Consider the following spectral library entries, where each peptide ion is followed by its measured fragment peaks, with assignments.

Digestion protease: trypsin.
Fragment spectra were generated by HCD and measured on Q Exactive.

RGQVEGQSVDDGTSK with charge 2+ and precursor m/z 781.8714
129.102 218 y(1)-H2O
130.085 103 y(1)-NH3
147.112 212 y(1)
159.112 119 int. SV-CO
187.106 61 int. SV
204.085 164
204.133 48
234.144 318 y(2)
272.171 64
319.160 106
335.192 161 y(3)
374.203 160 y(4)-H2O
392.212 976 y(4)
430.191 60 int. QSVD
448.205 118
458.306 132
489.229 59 y(5)-H2O
507.239 892 y(5)
570.298 209 b(5)
590.311 140
622.266 248 y(6)
736.343 55
737.342 201
755.373 122 b(7)
763.380 244
763.863 120
764.370 280
772.865 999 precursor-H2O++
776.413 197
842.400 48 b(8)
941.475 275 b(9)
993.436 114 y(10)
995.478 121
1056.500 947 b(10)
1074.512 160
1171.530 868 b(11)
1228.549 128 b(12)
1329.590 138 b(13)
1416.629 138 b(14)
1434.646 62
Probability correct: 0.99

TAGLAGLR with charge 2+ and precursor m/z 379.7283
56.050 61
65.152 42
70.066 54
72.081 165
74.061 278 a(1)
84.081 38
86.097 374 Imm-L/I
96.774 78
101.071 137
104.053 72
133.043 40
136.075 70
143.117 82 int. GL-CO
145.097 999 a(2)
158.092 60 y(1)-NH3
171.112 41 int. GL
173.091 504 b(2)
175.118 275 y(1)
185.164 67
230.112 183 b(3)
255.112 88
280.616 57
283.107 194
301.117 383
302.097 76
338.180 74
345.223 184 y(3)
370.723 39 precursor-H2O++
375.233 66
416.259 413 y(4)
424.162 47
439.175 51
441.189 619
474.303 81
505.252 43
529.343 110 y(5)
545.302 80
586.364 957 y(6)
657.401 107 y(7)
658.394 42
Probability correct: 0.99

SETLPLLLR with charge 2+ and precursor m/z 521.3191
74.061 27 Imm-T
86.097 36 Imm-L/I
91.729 18
96.773 44
126.055 30
154.049 50
169.133 30
171.075 65
175.118 66 y(1)
187.143 69 int. TL-CO
189.086 314 a(2)
197.128 24 int. TL-H2O
211.144 16 int. LP
215.138 31 int. TL
217.081 370 b(2)
272.124 15
274.102 18
288.202 26 y(2)
300.118 315 b(3)-H2O
306.214 163 y(5)++
318.128 290 b(3)
324.227 17 int. LPL
385.206 95
401.286 29 y(3)
413.201 93 b(4)-H2O
514.367 35 y(4)
594.393 24 y(5)-NH3
611.421 999 y(5)
724.502 131 y(6)
825.551 374 y(7)
Probability correct: 0.99

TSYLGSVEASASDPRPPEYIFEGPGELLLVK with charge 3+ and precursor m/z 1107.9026
249.159 26
334.138 192 b(3)-H2O
352.149 149 b(3)
359.263 30 y(3)
437.238 29 a(4)
465.233 44 b(4)
504.243 35 b(5)-H2O
573.264 36
591.275 42 b(6)-H2O
609.284 24 b(6)
672.332 41
690.343 77 b(7)-H2O
708.354 26 b(7)
804.332 25
819.382 35 b(8)-H2O
837.392 30 b(8)
868.550 27 y(8)
890.419 36 b(9)-H2O
900.990 31 y(16)++
904.980 26
908.428 28 b(9)
917.418 26
925.568 73 y(9)
1027.567 999 y(18)++
1085.077 24 y(19)++
1128.591 57 y(20)++
1164.114 71 y(21)++
1201.680 42 y(11)
1207.633 144 y(22)++
1243.154 157 y(23)++
1244.629 43
1298.668 32 y(24)-H2O++
1307.669 279 y(24)++
1357.207 100 y(25)++
1400.718 86 y(26)++
1420.223 24 y(27)-H2O++
1429.230 260 y(27)++
1485.772 51 y(28)++
1800.969 26 y(16)
2054.132 56 y(18)
Probability correct: 0.99

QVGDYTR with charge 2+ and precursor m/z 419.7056
63.780 419
70.066 299
72.081 468 Imm-V
74.060 238 Imm-T
84.045 258 Imm-Q-NH3
84.081 182
86.097 999
96.776 68
101.071 211 a(1)
110.071 132
120.081 806
129.102 328
130.086 153
136.075 131 Imm-Y
143.117 71
147.112 146
158.091 74 y(1)-NH3
159.112 213
173.128 120
175.118 626 y(1)
182.128 450
183.112 824
187.107 486
187.143 133
200.139 292 a(2)
201.122 68
205.915 122
211.107 189 b(2)-NH3
215.138 181
233.149 530
267.148 123 b(3)-H2O
272.131 68
276.165 160 y(2)
359.905 98
401.233 65
410.699 995 precursor-H2O++
439.227 540 y(3)
542.245 151
597.293 67
611.273 896 y(5)
Probability correct: 0.90

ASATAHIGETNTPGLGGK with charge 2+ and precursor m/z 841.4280
129.102 108 y(1)-H2O
175.118 122
204.133 111 y(2)
212.102 79 b(3)-H2O
261.155 324 y(3)
313.150 84 b(4)-H2O
384.185 99 b(5)-H2O
459.256 82
481.238 153
485.271 74
509.716 194
511.258 204 a(6)
521.241 70 b(6)-H2O
528.312 812 y(6)
539.255 584 b(6)
624.344 117 a(7)
629.359 96 y(7)
634.330 70 b(7)-H2O
640.830 379 y(13)++
652.339 574 b(7)
676.347 152 y(14)++
709.358 97 b(8)
726.871 90 y(15)++
762.394 107 y(16)++
823.429 112
832.422 397 precursor-H2O++
838.402 89 b(9)
844.445 120 y(9)
890.417 119
973.488 74 y(10)
1003.506 85
1030.511 999 y(11)
1033.503 135
1053.486 90 b(11)
1136.531 105 b(12)-H2O
1143.595 400 y(12)
1154.538 263 b(12)
1280.653 225 y(13)
1421.693 120 b(15)
1487.767 276
Probability correct: 0.99